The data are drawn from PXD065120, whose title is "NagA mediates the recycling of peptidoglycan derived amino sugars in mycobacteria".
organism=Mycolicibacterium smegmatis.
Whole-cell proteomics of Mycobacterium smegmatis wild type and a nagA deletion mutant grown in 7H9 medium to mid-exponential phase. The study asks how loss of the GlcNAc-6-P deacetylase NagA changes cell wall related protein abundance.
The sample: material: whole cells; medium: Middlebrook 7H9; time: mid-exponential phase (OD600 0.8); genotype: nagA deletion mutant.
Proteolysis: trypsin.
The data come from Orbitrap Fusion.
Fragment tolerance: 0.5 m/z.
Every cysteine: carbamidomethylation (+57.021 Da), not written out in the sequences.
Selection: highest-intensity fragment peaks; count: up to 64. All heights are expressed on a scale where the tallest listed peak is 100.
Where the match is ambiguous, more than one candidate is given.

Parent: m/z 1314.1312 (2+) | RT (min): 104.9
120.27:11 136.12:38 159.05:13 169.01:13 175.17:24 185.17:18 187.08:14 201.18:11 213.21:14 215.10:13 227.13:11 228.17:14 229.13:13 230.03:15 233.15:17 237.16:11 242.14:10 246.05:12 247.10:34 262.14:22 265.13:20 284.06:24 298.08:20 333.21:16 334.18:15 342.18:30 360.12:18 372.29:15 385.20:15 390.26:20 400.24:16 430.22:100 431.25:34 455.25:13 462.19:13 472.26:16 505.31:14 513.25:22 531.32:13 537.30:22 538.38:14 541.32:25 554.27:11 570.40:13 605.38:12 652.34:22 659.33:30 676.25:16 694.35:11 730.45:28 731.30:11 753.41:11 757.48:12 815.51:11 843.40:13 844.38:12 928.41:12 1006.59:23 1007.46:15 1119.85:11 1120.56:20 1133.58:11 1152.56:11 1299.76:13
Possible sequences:
#1 YTLTSGAPYEFDLYYLATQPADK (prob. 90%)
Elemental formula: C123H175N25O39 | Monoisotopic mass: 2626.2479 Da | Precursor mass error: -0.0 ppm | Explained intensity: 39% | Bond coverage: 9 of 22 | Precursor neutral mass: 2626.248 Da | Order taken from the database: Y1-T2, L3-A7, P8-Y14, T18-Q19, D22-K23
Interpreted peaks:
| m/z | ion |
|---|---|
| 262.14 | y2 +DK |
| 333.21 | y3 +A |
| 430.22 | y4 +P |
| 659.33 | y6 +TQ |
| 730.45 | y7 +A |
| 843.40 | y8 +L |
| 1006.59 | y9 +Y |
| 265.13 | b2 +YT |
| 694.35 | b7 |
| 541.32 | y5-17 |
| 1152.56 | y10-17 |
| 247.10 | b2-18 |
| 360.12 | b3-18 |
| 605.38 | b6-18 |
| 676.25 | b7-18 |
| 237.16 | a2 |
| 431.25 | y4 iso1 |
| 731.30 | y7 iso1 |
| 1007.46 | y9 iso1 |